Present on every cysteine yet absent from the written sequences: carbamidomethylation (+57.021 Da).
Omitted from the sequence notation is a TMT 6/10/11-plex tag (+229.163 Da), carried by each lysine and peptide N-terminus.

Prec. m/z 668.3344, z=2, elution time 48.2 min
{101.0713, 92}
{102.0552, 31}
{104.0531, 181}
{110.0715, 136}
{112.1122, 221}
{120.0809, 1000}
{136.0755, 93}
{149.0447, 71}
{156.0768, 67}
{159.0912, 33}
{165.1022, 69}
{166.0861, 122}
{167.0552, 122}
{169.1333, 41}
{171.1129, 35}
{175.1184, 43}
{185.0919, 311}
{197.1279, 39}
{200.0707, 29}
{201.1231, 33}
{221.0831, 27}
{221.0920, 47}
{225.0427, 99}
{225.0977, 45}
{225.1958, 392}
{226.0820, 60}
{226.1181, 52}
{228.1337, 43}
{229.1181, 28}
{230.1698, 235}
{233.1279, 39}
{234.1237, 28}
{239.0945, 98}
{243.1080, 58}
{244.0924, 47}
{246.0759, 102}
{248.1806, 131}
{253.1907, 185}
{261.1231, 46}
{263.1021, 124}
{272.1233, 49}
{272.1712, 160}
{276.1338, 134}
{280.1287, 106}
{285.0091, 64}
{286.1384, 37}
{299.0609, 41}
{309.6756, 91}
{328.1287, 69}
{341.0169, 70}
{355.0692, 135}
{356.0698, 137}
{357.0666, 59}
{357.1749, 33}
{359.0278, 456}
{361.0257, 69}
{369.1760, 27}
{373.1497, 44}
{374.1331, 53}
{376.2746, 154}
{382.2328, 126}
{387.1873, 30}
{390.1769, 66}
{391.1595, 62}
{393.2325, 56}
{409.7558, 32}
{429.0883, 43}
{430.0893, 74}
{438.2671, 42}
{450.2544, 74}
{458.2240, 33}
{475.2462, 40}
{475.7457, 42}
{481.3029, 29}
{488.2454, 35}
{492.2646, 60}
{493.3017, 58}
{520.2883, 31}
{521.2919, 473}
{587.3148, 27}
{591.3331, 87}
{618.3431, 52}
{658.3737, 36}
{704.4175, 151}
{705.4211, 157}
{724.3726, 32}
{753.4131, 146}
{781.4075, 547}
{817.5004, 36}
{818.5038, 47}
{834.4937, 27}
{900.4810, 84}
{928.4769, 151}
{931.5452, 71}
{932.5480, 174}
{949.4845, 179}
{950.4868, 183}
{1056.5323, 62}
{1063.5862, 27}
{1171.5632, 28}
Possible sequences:
1) YGAPYFQNF, probability 99%
PTMs: only the fixed ones
Elemental formula: C63[13C]4H87N12[15N]O16
Monoisotopic mass: 1334.6498 Da
Mass error: +3.3 ppm
Neutral mass: 1334.654 Da
Peptide ends: one end was not made by the enzyme
Order not fixed by the main ion series: none
Interpreted peaks:
101.0713 → Imm-Q
120.0809 → Imm-F
136.0755 → Imm-Y
166.0861 → y1+
226.1181 → int(GAP)
230.1698 → cleaved tag
263.1021 → y2-NH3+
280.1287 → y2+
390.1769 → y3-H2O+
391.1595 → y3-NH3+
393.2325 → b1+
450.2544 → b2+
493.3017 → a3+
521.2919 → b3+
618.3431 → b4+
753.4131 → a5+
781.4075 → b5+
900.4810 → a6+
928.4769 → b6+
1056.5323 → b7+

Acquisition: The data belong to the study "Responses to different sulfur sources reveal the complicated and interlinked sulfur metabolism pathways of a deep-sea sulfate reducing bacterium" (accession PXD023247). The sample comes from Oceanidesulfovibrio marinus. The sample: run type: fraction series; strain: CS1; material: cells. Proteins were cut into peptides with trypsin. Instrument: Q Exactive Plus; fragmentation: HCD.